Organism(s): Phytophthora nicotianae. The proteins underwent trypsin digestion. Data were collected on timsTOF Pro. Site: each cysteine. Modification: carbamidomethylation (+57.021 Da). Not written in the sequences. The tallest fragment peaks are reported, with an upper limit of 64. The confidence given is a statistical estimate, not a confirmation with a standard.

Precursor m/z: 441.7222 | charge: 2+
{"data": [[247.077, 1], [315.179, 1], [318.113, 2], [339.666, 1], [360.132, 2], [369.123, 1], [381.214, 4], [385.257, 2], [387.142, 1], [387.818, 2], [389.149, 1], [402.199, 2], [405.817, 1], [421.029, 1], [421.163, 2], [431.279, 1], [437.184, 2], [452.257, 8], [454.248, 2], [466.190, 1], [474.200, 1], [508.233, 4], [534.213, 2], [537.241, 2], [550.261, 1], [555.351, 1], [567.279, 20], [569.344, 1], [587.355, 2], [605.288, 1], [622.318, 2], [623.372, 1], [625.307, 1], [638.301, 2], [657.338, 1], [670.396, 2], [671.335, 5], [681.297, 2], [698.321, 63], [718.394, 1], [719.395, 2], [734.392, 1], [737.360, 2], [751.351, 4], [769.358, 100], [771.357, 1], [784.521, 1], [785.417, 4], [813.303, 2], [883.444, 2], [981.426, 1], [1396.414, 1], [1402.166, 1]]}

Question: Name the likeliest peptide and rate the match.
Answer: IAMDAFSK
Confidence: 99%

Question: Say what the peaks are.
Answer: int MD 247.077 | int AMD 318.113 | y3 381.214 | int AMDA 389.149 | y4 452.257 | y5 567.279 | y6-NH3 681.297 | y6 698.321 | y7-H2O 751.351 | y7 769.358

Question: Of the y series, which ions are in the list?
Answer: y3, y4, y5, y6 and y7.

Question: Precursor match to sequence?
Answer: Calculated m/z 441.7231 implies an error of -2.1 ppm.